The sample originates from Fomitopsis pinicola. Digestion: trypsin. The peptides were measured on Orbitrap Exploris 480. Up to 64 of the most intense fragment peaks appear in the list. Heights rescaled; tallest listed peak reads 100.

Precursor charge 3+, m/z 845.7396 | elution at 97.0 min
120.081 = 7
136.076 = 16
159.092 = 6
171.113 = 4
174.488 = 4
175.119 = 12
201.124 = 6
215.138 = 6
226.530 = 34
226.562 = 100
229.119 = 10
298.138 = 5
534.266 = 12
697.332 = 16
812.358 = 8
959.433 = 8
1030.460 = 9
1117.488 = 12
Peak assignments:
y1+ +R 175.119
y4+ +PFD 534.266
y5+ +Y 697.332
y6+ +D 812.358
y7+ +F 959.433
y8+ +A 1030.460
y9+ +S 1117.488
b2+ +ID 229.119
b3-H2O+ 298.138
a2+ 201.124
int. VA 171.113
immonium F 120.081
immonium Y 136.076
First choice: IDSVVASAGIVENYSAFDYPFDR (very likely)
Modifications: none; Molecular formula: C115H167N27O38; Mass error: +0.2 ppm; Share of listed intensity explained: 45%; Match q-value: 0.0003; Observed mass: 2534.197 Da; Residues whose order the peaks leave open: I1-D2, S3-Y14, P20-D22